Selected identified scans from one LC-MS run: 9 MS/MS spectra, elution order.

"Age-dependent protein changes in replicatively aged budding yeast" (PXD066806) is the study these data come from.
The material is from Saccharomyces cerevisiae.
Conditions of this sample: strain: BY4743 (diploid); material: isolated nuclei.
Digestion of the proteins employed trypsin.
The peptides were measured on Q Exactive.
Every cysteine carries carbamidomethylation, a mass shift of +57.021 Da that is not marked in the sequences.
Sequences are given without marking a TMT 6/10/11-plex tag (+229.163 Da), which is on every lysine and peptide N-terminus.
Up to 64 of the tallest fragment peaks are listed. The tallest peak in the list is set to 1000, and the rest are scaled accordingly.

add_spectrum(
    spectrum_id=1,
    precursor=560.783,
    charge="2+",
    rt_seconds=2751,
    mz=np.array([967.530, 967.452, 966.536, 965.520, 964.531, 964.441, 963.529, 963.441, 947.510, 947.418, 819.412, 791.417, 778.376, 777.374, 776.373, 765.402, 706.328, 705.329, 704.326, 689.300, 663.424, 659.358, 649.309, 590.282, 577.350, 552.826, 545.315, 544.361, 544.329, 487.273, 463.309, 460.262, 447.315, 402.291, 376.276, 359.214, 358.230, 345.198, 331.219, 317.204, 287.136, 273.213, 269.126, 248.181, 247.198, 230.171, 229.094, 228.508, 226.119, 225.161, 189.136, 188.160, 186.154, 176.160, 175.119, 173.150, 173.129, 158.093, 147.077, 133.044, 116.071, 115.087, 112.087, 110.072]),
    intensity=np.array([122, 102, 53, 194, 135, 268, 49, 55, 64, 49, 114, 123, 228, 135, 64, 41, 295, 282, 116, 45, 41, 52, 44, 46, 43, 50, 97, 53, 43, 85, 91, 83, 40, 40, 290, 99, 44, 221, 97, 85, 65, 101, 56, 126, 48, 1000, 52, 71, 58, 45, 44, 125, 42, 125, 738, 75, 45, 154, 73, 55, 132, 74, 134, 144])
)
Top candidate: DMNGGIER 0.90
Modifications: only the fixed ones
Monoisotopic mass: 1119.5545 Da
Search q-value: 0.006
Protein: Multifunctional protein URA2 (URA2, P07259)
Order not shown by the fragments: M2-N3, I6-E7
Peaks accounted for: 175.119: y1, 776.373: y7, 345.198: b1, 590.282: b3, 704.326: b5, 158.093: y1-NH3, 287.136: y2-NH3, 317.204: a1, 112.087: imm(R-NH3), 230.171: cleaved tag

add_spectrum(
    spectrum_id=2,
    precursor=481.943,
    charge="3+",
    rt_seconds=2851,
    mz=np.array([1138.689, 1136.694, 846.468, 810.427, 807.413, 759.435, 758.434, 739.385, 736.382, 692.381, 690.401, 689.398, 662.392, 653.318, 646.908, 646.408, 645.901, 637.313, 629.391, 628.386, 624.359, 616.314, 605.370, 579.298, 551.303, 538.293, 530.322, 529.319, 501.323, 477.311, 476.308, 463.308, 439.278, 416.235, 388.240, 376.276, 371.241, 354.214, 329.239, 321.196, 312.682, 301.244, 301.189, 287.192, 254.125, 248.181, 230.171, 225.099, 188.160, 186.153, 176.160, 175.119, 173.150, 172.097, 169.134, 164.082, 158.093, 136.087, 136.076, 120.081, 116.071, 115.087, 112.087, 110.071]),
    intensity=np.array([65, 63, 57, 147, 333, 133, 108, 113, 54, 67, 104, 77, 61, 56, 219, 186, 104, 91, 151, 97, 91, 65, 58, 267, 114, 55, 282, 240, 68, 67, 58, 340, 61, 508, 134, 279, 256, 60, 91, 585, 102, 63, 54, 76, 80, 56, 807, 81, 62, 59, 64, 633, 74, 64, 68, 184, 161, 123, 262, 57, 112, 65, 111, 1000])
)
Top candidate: GELVESHSK 0.98
Modifications: only the fixed ones
Monoisotopic mass: 1442.8135 Da
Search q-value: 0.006
Protein: Elongation factor 3A (YEF3, P16521)
Order not shown by the fragments: E5-H7
Peaks accounted for: 376.276: y1, 463.308: y2, 287.192: b1, 416.235: b2, 529.319: b3, 628.386: b4, 388.240: a2, 501.323: a3, 110.071: imm(H), 230.171: cleaved tag

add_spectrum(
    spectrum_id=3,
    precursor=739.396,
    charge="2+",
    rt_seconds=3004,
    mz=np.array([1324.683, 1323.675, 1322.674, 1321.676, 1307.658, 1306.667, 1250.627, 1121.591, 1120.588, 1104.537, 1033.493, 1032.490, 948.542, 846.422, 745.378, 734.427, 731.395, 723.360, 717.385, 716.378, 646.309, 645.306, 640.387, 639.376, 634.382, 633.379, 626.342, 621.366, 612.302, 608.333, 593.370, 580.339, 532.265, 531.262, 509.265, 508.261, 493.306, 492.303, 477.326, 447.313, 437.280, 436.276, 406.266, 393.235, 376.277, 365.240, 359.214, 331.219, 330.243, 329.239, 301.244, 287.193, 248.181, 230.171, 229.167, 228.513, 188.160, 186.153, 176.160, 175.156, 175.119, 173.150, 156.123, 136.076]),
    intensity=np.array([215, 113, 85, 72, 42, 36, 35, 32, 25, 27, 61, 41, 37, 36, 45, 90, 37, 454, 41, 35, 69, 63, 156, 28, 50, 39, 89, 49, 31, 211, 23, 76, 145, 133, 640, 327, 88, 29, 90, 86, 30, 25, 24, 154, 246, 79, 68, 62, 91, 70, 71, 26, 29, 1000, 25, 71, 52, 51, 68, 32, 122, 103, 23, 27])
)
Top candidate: EGDNVTGEAK 0.90
Modifications: only the fixed ones
Monoisotopic mass: 1476.7826 Da
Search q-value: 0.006
Protein: RNA-binding protein SRO9 (SRO9, P25567)
Order not shown by the fragments: G2-D3, G7-E8
Peaks accounted for: 376.277: y1, 447.313: y2, 633.379: y4, 734.427: y5, 359.214: b1, 531.262: b3, 645.306: b4, 331.219: a1, 230.171: cleaved tag

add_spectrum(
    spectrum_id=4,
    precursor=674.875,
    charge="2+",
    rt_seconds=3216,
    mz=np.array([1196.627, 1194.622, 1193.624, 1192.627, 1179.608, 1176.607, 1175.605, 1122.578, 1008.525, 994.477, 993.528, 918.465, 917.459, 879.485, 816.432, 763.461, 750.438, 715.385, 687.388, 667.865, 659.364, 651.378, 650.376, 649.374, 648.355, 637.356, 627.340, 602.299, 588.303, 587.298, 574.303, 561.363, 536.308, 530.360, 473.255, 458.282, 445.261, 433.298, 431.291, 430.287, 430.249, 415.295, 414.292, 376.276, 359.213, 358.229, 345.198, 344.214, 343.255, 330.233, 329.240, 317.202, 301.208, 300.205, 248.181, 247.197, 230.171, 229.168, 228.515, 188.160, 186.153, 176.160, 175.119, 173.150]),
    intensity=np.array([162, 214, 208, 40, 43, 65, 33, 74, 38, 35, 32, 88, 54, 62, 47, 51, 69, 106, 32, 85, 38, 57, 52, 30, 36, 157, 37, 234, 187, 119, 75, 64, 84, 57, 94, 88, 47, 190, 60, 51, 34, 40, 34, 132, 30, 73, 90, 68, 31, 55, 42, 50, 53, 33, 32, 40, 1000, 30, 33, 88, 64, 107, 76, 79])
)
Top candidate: QNDITDGK 0.90
Modifications: only the fixed ones
Monoisotopic mass: 1347.7400 Da
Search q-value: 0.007
Protein: Small ribosomal subunit protein uS13A (RPS18A, P0CX55)
Order not shown by the fragments: N2-D3, T5-D6
Peaks accounted for: 376.276: y1, 433.298: y2, 649.374: y4, 358.229: b1, 587.298: b3, 330.233: a1, 230.171: cleaved tag

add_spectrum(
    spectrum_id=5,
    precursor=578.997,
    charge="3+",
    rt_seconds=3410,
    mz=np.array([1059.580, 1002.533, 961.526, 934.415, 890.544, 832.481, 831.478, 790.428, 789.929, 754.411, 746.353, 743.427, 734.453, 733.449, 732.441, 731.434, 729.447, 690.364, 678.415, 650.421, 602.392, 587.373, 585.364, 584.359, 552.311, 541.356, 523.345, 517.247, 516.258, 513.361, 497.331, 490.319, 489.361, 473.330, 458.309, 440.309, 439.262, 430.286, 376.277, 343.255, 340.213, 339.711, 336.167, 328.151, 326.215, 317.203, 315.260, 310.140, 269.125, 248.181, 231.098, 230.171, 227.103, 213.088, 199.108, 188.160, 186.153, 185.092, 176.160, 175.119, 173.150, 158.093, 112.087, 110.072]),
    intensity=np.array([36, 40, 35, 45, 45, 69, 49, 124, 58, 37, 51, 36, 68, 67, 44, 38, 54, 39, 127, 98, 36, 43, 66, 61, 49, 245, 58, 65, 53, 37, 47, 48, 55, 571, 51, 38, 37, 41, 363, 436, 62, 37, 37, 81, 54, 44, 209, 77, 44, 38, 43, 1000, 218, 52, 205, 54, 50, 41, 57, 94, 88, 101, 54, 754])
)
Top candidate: IPTHPETEQPK 0.99
Modifications: only the fixed ones
Monoisotopic mass: 1733.9718 Da
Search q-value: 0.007
Protein: Nuclear localization sequence-binding protein (NSR1, P27476)
Order not shown by the fragments: P5-E6, T7-Q9
Peaks accounted for: 376.277: y1, 473.330: y2, 831.478: y5, 343.255: b1, 440.309: b2, 541.356: b3, 678.415: b4, 339.711: b4++, 584.359: y3-NH3, 523.345: b3-H2O, 315.260: a1, 513.361: a3, 650.421: a4, 199.108: PT internal, 213.088: ET-H2O internal, 227.103: PE internal, 231.098: ET internal, 310.140: PET-H2O internal, 328.151: PET internal, 336.167: PTH internal, 110.072: imm(H), 230.171: cleaved tag

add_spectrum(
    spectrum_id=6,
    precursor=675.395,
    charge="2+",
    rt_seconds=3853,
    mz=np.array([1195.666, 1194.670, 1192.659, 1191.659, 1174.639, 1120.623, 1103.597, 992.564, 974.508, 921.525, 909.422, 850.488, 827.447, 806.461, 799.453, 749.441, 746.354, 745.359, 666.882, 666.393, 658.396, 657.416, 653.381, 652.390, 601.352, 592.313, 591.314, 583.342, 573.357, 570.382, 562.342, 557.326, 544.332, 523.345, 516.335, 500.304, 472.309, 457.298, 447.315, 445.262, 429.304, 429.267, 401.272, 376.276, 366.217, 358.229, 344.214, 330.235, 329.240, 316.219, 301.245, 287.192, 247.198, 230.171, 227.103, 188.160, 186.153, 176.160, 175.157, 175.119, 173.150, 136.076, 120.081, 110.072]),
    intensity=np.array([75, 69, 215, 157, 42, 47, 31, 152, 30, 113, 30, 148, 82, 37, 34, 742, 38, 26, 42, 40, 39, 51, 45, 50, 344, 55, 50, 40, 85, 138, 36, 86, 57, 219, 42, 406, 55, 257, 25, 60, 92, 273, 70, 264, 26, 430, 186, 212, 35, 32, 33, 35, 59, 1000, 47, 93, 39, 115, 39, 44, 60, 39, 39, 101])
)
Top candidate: QAATPEFK 0.99
Modifications: only the fixed ones
Monoisotopic mass: 1348.7756 Da
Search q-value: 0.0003
Protein: Serine hydroxymethyltransferase, cytosolic (SHM2, P37291)
Order not shown by the fragments: none
Peaks accounted for: 376.276: y1, 523.345: y2, 652.390: y3, 749.441: y4, 850.488: y5, 921.525: y6, 992.564: y7, 358.229: b1, 429.267: b2, 500.304: b3, 601.352: b4, 827.447: b6, 974.508: b7, 366.217: y4-H2O++, 583.342: b4-H2O, 330.235: a1, 401.272: a2, 472.309: a3, 573.357: a4, 799.453: a6, 666.393: prec-H2O++, 666.882: prec-NH3++, 227.103: PE internal, 120.081: imm(F), 230.171: cleaved tag

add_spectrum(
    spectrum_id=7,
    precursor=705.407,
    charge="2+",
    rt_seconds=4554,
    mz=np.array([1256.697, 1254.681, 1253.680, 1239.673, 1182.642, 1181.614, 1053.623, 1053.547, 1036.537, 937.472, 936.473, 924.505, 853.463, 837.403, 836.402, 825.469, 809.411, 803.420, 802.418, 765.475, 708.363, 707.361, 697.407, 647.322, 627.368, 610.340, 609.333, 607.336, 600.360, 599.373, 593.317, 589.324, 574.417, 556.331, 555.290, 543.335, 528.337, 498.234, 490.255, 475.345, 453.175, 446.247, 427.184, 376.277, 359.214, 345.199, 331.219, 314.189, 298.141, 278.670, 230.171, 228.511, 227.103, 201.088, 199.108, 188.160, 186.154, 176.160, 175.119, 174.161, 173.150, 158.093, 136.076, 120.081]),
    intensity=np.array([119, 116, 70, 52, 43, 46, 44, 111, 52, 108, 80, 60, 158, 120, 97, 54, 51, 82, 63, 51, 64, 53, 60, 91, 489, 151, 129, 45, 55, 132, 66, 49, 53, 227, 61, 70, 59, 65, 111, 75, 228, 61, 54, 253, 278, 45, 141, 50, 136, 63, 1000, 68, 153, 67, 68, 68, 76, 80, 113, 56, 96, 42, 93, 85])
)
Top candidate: ESFNEVVK 0.99
Modifications: only the fixed ones
Monoisotopic mass: 1408.7968 Da
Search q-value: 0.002
Protein: H/ACA ribonucleoprotein complex subunit NHP2 (NHP2, P32495)
Order not shown by the fragments: none
Peaks accounted for: 376.277: y1, 475.345: y2, 574.417: y3, 359.214: b1, 446.247: b2, 593.317: b3, 707.361: b4, 836.402: b5, 331.219: a1, 120.081: imm(F), 230.171: cleaved tag

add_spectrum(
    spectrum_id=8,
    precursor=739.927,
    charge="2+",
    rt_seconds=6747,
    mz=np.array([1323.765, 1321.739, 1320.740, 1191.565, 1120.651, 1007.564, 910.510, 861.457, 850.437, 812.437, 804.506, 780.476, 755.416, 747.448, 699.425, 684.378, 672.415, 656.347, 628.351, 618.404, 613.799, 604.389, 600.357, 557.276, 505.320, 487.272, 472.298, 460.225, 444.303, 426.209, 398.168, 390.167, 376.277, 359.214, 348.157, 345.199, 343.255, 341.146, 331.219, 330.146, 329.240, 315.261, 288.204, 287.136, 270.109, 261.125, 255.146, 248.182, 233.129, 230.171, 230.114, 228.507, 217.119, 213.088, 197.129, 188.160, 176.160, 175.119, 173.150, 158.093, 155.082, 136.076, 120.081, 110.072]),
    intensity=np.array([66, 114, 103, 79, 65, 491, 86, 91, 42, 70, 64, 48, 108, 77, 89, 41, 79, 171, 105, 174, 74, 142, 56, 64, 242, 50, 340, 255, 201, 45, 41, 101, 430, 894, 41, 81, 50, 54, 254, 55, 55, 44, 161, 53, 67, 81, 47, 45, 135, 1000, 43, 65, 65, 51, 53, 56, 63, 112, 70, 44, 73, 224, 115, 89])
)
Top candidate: EIPYELEK 0.99
Modifications: only the fixed ones
Monoisotopic mass: 1477.8434 Da
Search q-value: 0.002
Protein: Serine hydroxymethyltransferase, mitochondrial (SHM1, P37292)
Order not shown by the fragments: none
Peaks accounted for: 376.277: y1, 505.320: y2, 618.404: y3, 747.448: y4, 910.510: y5, 1007.564: y6, 1120.651: y7, 359.214: b1, 472.298: b2, 861.457: b5, 331.219: a1, 444.303: a2, 233.129: PY-CO internal, 261.125: PY internal, 390.167: PYE internal, 136.076: imm(Y), 230.171: cleaved tag

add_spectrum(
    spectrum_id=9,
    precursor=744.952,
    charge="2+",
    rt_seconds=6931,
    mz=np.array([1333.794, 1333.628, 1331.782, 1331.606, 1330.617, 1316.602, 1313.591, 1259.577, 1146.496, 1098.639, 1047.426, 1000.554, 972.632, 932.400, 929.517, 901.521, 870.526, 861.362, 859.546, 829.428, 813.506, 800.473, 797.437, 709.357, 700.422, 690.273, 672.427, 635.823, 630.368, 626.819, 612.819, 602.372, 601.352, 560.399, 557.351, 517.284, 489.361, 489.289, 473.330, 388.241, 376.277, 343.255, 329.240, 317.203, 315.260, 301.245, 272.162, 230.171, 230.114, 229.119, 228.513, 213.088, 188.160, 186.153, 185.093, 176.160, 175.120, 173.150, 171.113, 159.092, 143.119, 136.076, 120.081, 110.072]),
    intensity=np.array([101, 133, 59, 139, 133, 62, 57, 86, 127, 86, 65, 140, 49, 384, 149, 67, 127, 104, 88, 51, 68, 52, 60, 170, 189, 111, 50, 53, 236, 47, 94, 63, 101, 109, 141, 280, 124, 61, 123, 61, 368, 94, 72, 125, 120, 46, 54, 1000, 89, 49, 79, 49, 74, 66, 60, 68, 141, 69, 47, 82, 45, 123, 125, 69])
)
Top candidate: SAELIGEAIK 0.99
Modifications: only the fixed ones
Monoisotopic mass: 1487.8965 Da
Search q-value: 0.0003
Protein: Prohibitin-2 (PHB2, P50085)
Order not shown by the fragments: I5-G6
Peaks accounted for: 376.277: y1, 489.361: y2, 560.399: y3, 859.546: y6, 972.632: y7, 317.203: b1, 388.241: b2, 517.284: b3, 630.368: b4, 800.473: b6, 929.517: b7, 1000.554: b8, 489.289: a3, 602.372: a4, 901.521: a7, 230.171: cleaved tag